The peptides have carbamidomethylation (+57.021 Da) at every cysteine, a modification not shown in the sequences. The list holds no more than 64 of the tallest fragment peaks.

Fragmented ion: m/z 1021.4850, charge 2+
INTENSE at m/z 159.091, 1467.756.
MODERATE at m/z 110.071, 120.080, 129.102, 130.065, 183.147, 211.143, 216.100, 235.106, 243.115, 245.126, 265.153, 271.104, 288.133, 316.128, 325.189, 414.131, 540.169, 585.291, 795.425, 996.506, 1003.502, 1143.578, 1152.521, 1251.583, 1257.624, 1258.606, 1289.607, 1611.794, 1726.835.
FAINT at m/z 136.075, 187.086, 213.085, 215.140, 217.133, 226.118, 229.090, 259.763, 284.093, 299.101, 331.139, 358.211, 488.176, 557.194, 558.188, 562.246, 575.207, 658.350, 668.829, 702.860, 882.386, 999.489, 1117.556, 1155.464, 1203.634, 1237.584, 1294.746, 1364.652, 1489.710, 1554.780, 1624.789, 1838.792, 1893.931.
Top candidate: WEDGSPLNFSRISSNSFV
Confidence: 99%
Could also be: none
Calculated monoisotopic mass: 2040.9541 Da
Error: +0.7 ppm
Explained intensity: 49%
Annotation: 120.080 = imm F; 159.091 = imm W; 183.147 = int. PL-28; 211.143 = int. PL; 235.106 = int. FS; 265.153 = y(2); 288.133 = a(2); 316.128 = b(2); 325.189 = int. PLN; 488.176 = b(4); 557.194 = b(5)-18; 575.207 = b(5); 996.506 = y(9); 1143.578 = y(10); 1257.624 = y(11); 1289.607 = b(11); 1467.756 = y(13); 1489.710 = b(13); 1554.780 = y(14); 1611.794 = y(15); 1726.835 = y(16)

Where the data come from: Experimental condition: run type: standard. Spectra were acquired by HCD fragmentation. Material: synthetic peptides.